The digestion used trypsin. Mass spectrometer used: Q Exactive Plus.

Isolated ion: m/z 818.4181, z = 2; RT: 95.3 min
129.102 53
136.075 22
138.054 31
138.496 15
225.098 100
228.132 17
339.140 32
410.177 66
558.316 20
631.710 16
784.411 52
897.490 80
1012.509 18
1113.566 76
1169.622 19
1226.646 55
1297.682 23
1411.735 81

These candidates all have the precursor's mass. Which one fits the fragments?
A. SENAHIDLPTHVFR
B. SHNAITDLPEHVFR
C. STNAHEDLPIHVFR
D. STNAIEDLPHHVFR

Answer: B, SHNAITDLPEHVFR. Matched b and y ions per candidate: 1 for A, 11 for B, 1 for C and 1 for D.

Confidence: almost certain, 99%
Assigned peaks:
mz,ion
558.316,y4
784.411,y6
897.490,y7
1012.509,y8
1113.566,y9
1226.646,y10
1297.682,y11
1411.735,y12
225.098,b2
339.140,b3
410.177,b4